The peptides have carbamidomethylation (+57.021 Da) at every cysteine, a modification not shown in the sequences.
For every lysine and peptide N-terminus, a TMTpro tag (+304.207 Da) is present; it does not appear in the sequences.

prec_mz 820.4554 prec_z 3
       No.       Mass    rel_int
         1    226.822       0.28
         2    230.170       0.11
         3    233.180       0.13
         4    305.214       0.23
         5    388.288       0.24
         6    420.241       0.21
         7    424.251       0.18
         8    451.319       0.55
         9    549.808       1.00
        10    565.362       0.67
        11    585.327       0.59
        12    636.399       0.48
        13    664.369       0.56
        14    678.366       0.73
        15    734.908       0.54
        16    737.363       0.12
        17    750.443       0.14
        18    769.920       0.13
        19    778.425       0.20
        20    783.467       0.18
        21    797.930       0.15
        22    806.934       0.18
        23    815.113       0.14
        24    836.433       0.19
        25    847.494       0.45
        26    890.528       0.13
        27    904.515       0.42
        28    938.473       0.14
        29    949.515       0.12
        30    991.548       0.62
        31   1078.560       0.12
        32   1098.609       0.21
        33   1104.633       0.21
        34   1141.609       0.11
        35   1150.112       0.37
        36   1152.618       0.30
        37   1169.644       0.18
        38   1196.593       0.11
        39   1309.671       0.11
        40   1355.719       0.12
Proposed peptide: DKMDAWLSGPNANK
Confidence: very high, 99%
Other possibilities: nothing close
Formula: C90[13C]21H178N22[15N]6O31S; Calculated mass: 2458.3460 Da; Share of listed intensity explained: 72%; Backbone bonds with an ion: 11 of 13
Annotated peaks: cleaved tag (305.214), b1 (420.241), y5^2 (424.251), y1 (451.319), b4^2 (549.808), y2 (565.362), b5^2 (585.327), y3 (636.399), b6^2 (678.366), b7^2 (734.908), y4 (750.443), b8^2 (778.425), b9-18^2 (797.930), b9^2 (806.934), y5 (847.494), y6 (904.515), y7 (991.548), b4 (1098.609), y8 (1104.633), b5-17 (1152.618), b5 (1169.644), b6 (1355.719)
Probably mixed in: ESTDVLEEQDQVFANK, charge 3, m/z 820.76; its peaks: b4 (737.363), y4 (783.467), b5 (836.433), b6 (949.515), b7 (1078.560)

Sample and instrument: Cleavage enzyme: trypsin. Instrument = Orbitrap Fusion Lumos.